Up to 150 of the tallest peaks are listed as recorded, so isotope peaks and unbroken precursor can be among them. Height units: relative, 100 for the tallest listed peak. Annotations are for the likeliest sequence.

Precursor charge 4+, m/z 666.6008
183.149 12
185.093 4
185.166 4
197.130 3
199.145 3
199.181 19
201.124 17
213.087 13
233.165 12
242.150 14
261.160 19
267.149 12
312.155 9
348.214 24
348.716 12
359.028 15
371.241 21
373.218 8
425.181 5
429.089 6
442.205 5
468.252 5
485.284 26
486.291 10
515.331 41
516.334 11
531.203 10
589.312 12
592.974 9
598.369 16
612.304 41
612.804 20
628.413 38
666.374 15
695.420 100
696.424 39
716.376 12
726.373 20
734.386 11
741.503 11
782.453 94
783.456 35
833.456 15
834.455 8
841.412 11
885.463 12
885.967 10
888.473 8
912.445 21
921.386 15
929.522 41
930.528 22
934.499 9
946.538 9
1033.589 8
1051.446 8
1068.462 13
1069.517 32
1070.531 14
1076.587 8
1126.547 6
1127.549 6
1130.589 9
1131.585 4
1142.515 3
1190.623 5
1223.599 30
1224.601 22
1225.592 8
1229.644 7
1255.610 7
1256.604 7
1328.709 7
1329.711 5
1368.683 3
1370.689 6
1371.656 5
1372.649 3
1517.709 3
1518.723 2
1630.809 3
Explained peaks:
* 201.124 = b2
* 312.155 = internal-PDV
* 373.218 = y3
* 589.312 = y5
* 612.304 = y10(2+)
* 612.804 = y10(2+) iso1
* 716.376 = b7-H2O
* 726.373 = y6
* 734.386 = b7
* 912.445 = y7
* 934.499 = b9
* 1126.547 = y9
* 1127.549 = y9 iso1
* 1223.599 = y10
* 1224.601 = y10 iso1
* 1630.809 = y13
Possible identities: {"TVPAHVETVVLFFPDVWHCLPTR": 0.98}
Precursor error: +0.4 ppm | Cleavages seen: 10 of 22 | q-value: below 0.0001 | From protein: Cell division cycle and apoptosis regulator protein 1 (Ccar1, Q8CH18) | Taxon: Mus musculus | Measured neutral mass: 2662.374 Da
Looks chimeric with: ATENDIYNFFSPLNPVR (3+, m/z 666.33): y3 371.241, y4 485.284, b5 531.203, y5 598.369, y6 695.420, y7 782.453, y8 929.522, b9 1068.462, y9 1076.587

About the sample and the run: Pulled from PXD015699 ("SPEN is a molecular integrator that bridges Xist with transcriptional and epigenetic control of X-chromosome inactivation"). Material from Mus musculus was analysed. Recorded for this sample: material: nuclear extract; extract: GFP-trap immunoprecipitate. The enzyme used for digestion was trypsin. Setup: Q Exactive HF-X, HCD.